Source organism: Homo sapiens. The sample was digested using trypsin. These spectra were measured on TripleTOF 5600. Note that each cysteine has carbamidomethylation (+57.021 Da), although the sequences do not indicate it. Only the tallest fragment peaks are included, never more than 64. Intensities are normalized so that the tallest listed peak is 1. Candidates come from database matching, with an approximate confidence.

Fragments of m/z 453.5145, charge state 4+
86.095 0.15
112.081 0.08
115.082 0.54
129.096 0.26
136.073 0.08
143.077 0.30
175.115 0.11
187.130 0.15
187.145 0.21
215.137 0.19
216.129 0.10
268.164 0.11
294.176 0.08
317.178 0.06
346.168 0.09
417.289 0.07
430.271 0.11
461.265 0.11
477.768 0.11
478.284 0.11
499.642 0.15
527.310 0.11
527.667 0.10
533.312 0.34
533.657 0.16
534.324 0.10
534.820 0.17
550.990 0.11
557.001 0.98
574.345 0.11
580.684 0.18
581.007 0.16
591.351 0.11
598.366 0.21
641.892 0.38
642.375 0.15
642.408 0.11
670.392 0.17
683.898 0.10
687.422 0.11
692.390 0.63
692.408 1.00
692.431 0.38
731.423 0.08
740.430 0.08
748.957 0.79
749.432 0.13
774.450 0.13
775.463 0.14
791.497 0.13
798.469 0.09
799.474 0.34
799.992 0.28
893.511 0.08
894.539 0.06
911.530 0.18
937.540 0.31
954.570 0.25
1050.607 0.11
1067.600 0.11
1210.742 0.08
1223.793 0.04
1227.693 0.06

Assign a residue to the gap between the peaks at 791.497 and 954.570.
Measured gap 163.073 versus residue mass 163.063: a match to tyrosine (Y).

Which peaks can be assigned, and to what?
692.408 y11^2+; 557.001 y14^3+; 748.957 y12^2+; 641.892 y10^2+; 533.312 y13^3+; 799.474 y13^2+; 937.540 y7-NH3; 954.570 y7; 598.366 y9^2+; 580.684 y15^3+; 499.642 y12^3+; 86.095 imm. L/I; 791.497 y6; 774.450 y6-NH3; 687.422 y5-NH3; 430.271 internal LTSK; 574.345 y4-NH3; 461.265 y3-NH3; 478.284 y3; 1050.607 y8-NH3; 683.898 y11-NH3^2+; 534.324 y8^2+; 136.073 imm. Y; 740.430 y12-NH3^2+

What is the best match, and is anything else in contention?
1) AAATLTSKLYSLLFRR [almost certain, 99%]

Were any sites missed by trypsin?
The missed-cleavage count is 2, with no cut after K8 and R15.

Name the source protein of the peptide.
Cytochrome b-c1 complex subunit 9 (UQCR10, Q9UDW1), residues 2 to 17.

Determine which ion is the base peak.
What appears at m/z 692.408 is y11^2+, namely the last 11 residues (TSKLYSLLFRR), charge 2+.